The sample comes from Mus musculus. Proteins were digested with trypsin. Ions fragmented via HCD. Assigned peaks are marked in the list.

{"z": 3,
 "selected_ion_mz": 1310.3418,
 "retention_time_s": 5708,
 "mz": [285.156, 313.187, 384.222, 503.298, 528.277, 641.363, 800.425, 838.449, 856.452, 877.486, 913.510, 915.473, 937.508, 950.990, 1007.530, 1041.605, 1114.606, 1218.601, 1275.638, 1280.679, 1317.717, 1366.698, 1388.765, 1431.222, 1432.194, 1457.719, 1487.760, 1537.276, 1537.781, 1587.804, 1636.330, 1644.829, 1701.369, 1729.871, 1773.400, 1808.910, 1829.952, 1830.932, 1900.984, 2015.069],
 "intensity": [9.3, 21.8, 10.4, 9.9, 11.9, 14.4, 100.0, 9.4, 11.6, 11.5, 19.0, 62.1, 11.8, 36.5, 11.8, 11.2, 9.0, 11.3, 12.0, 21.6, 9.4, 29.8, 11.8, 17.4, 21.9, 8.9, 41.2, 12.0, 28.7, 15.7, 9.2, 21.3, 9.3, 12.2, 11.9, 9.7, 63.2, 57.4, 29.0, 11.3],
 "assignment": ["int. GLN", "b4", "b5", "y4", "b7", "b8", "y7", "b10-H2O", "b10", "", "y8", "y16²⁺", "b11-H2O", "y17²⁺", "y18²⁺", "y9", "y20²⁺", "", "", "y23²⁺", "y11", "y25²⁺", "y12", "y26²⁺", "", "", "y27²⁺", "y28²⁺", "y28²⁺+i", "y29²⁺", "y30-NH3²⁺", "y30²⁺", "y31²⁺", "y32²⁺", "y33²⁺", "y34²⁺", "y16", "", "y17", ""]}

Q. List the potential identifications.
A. AAVAASGLNTVLEGDGQFTLLAPTNEAFEKIPAETLNR 99%

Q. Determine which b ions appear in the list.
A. b4, b5, b7, b8 and b10.

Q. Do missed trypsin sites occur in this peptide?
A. 1 (after K30).

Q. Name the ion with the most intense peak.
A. At m/z 800.425 the ion is y7, which denotes the last 7 residues (PAETLNR), charge 1+.